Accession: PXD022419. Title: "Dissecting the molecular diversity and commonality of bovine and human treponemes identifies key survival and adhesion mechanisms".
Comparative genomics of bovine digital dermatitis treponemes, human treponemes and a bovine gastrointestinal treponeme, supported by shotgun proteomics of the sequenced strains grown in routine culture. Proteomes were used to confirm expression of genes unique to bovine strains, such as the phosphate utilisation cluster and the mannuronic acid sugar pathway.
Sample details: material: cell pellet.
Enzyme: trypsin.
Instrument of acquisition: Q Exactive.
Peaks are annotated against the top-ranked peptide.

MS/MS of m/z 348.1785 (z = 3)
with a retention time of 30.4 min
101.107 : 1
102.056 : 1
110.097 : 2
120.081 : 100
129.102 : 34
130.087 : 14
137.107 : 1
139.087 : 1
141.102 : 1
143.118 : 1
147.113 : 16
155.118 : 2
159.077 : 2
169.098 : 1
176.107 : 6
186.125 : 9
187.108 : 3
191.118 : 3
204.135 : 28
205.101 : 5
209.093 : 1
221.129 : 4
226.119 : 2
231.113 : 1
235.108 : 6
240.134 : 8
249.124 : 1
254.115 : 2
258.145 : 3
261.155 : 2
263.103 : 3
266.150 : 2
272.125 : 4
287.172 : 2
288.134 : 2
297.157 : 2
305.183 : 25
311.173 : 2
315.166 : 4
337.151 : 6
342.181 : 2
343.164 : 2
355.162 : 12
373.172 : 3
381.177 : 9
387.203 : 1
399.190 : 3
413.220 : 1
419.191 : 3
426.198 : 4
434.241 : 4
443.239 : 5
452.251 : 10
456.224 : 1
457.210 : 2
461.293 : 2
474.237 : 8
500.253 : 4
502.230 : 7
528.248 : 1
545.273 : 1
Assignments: 147.113 = y1, 204.135 = y2, 305.183 = y3, 452.251 = y4, 258.145 = b2, 373.172 = b3, 129.102 = y1-H2O, 130.087 = y1-NH3, 186.125 = y2-H2O, 187.108 = y2-NH3, 287.172 = y3-H2O, 434.241 = y4-H2O, 240.134 = b2-H2O, 355.162 = b3-H2O, 502.230 = b4-H2O, 102.056 = a1, 159.077 = internal TG, 221.129 = internal FT-CO, 231.113 = internal FT-H2O, 235.108 = internal DF-CO, 249.124 = internal FT, 263.103 = internal DF, 101.107 = imm(K), 120.081 = imm(F)
Candidate: EKDFAFTGK (high)
Modifications: none | Theoretical neutral mass: 1041.5131 Da | Mass error: +0.5 ppm | Backbone bonds with an ion: 6 of 8 | Observed mass: 1041.514 Da | Order taken from the database: E1-K2, F4-A5